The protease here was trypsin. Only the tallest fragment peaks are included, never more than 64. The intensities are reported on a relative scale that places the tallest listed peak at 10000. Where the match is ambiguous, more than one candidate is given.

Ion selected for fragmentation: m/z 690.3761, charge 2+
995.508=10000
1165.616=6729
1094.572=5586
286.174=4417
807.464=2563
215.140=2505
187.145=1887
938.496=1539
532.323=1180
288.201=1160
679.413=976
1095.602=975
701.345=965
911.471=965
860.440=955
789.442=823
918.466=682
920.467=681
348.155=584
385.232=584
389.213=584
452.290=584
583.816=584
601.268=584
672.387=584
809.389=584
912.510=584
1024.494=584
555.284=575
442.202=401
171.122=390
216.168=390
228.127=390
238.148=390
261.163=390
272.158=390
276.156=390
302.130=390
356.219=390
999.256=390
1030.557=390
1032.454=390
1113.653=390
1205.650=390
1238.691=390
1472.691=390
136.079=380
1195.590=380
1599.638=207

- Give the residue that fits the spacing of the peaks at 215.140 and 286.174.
  With a residue mass of 71.037, alanine (A) matches the gap of 71.034.

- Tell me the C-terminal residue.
  The residue is arginine (R).

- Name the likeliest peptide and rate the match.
  TLAVGMQFMLLR, 99%

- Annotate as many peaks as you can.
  {"y2 +LR": 288.20, "y4 +ML": 532.32, "y6 +QF": 807.46, "y7 +M": 938.50, "y8 +G": 995.51, "y9 +V": 1094.57, "y10 +A": 1165.62, "b2 +TL": 215.14, "b3 +A": 286.17, "b11": 1205.65, "b6-H2O": 555.28, "a2": 187.15}

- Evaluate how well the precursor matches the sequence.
  With a calculated m/z of 690.3805, the error comes to -6.4 ppm.

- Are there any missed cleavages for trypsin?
  It has none.

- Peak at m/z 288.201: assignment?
  That peak, m/z 288.201, is y2: the last 2 residues (LR), charge 1+.